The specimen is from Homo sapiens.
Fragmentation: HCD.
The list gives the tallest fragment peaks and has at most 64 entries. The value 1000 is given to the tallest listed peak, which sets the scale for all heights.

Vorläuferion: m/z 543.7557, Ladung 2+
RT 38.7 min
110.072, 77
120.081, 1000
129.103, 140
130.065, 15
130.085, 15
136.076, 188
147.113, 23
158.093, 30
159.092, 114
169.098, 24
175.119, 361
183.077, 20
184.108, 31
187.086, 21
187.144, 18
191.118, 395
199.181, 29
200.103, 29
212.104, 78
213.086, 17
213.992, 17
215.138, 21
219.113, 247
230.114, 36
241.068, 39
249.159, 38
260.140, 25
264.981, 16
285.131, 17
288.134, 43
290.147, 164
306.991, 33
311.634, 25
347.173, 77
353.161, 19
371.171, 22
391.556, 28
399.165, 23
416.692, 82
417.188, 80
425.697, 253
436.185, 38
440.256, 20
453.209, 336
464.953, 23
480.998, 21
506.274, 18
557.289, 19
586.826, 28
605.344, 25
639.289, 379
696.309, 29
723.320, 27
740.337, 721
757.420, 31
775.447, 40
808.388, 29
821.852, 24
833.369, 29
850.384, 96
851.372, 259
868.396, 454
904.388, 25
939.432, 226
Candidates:
  FAQTWYDR - firm, 99%
Modifications: none
Calculated monoisotopic mass: 1085.4930 Da
Error: +3.5 ppm
Backbone bonds with an ion: 7 of 7
From protein: Gamma-aminobutyric acid receptor subunit gamma-2 (GABRG2, P18507)
Order not shown by the fragments: none
Fragment ions: 120.081 (immonium F), 136.076 (immonium Y), 158.093 (y1-17), 159.092 (immonium W), 175.119 (y1), 191.118 (a2), 200.103 (int. AQ), 212.104 (int. QT-18), 219.113 (b2), 230.114 (int. QT), 260.140 (int. TW-28), 288.134 (int. TW), 290.147 (y2), 311.634 (y4-17(2+)), 347.173 (b3), 425.697 (y6-18(2+)), 436.185 (y3-17), 453.209 (y3), 639.289 (y4), 740.337 (y5), 850.384 (y6-18), 851.372 (y6-17), 868.396 (y6), 939.432 (y7)